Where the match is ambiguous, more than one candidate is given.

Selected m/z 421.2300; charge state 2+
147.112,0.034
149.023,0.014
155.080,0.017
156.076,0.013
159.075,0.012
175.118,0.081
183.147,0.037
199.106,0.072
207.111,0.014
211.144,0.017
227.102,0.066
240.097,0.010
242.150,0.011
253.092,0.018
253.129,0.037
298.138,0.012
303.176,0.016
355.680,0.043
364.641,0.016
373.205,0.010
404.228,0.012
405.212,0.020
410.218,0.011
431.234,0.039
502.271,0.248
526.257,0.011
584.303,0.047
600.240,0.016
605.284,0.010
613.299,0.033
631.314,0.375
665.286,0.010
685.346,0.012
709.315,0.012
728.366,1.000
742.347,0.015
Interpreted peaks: {"175.118": "y1", "303.176": "y2", "431.234": "y3", "502.271": "y4", "631.314": "y5", "728.366": "y6", "211.144": "b2", "613.299": "y5-H2O", "355.680": "y6-H2O 2+", "183.147": "a2", "199.106": "internal-PE-CO", "227.102": "internal-PE", "298.138": "internal-PEA"}
Suggested sequence: LPEAQQR
Estimated confidence: 99%
Modified residues: none; Elemental formula: C35H60N12O12; Mass error: +0.1 ppm; Intensity explained: 84%; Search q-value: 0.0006; From protein: Rho guanine nucleotide exchange factor 7 (ARHGEF7, Q14155); Taxon: Homo sapiens; Residues the ladder does not order: none

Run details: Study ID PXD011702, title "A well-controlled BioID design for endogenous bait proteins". In terms of species, the sample is from Homo sapiens. The sample: strain: HCT116; material: cells; treatment: doxorubicin and biotin; dose: doxorubicin 1 µM; biotin 50 µM; time: 24 h; medium: McCoy's 5A with dialyzed FBS; extract: streptavidin enrichment of biotinylated proteins. Proteins were cut into peptides with trypsin. Measurements were performed with Q Exactive as the instrument. Multiply charged fragments may be listed at their singly charged m/z, since the data were charge-deconvoluted.